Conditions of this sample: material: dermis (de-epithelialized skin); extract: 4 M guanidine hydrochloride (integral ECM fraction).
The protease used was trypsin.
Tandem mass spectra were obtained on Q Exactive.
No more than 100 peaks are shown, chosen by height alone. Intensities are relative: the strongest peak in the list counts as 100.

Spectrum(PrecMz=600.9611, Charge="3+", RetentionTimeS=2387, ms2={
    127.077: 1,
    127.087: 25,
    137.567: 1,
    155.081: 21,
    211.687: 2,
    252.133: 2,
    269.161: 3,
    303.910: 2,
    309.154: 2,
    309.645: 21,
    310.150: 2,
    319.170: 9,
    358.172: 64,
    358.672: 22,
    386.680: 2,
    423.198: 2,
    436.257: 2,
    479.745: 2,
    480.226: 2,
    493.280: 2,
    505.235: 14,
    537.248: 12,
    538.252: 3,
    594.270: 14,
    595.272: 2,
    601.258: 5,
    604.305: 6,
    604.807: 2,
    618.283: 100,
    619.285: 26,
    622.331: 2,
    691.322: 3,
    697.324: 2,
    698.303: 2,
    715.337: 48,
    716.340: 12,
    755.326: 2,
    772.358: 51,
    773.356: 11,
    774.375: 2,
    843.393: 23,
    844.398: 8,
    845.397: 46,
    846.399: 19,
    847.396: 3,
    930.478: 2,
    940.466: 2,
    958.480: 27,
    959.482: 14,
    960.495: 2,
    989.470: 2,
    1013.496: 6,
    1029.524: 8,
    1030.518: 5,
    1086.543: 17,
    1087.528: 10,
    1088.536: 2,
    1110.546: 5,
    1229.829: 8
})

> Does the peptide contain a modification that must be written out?
Affirmative: oxidation on P15.

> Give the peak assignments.
y3 +SGR at 319.170, y5 +GE at 505.235, y6 +P[+15.9949] at 618.283, y6++ at 309.645, y7 +P at 715.337, y7++ at 358.172, y8 +G at 772.358, y8++ at 386.680, y9 +A at 843.393, y11 +GL at 1013.496, y12 +P at 1110.546, y13++ +P at 604.305, b2 +GP at 155.081, b3 +P at 252.133, b4 +G at 309.154, b6 +PM at 537.248, b7 +G at 594.270, b8 +P at 691.322, b10 +PG at 845.397, b11 +L at 958.480, b12 +A at 1029.524, b13 +G at 1086.543, y7-H2O at 697.324, y7-NH3 at 698.303, y8-NH3 at 755.326, b11-H2O at 940.466, a2 at 127.087, int(PPGLA) at 436.257, int(PPGPM) at 480.226, y6++ 13C at 310.150, y7++ 13C at 358.672, b6 13C at 538.252, b7 13C at 595.272, y13++ 13C at 604.807, y6 13C at 619.285, y7 13C at 716.340, y8 13C at 773.356, y9 13C at 844.398, b10 13C at 846.399, b10 13C2 at 847.396, b11 13C at 959.482, b12 13C at 1030.518

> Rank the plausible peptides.
GPPGPMGPPGLAGPP[+15.9949]GESGR
Assignment confidence: probable, 90%

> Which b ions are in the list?
b2, b3, b4, b6, b7, b8, b10, b11, b12 and b13.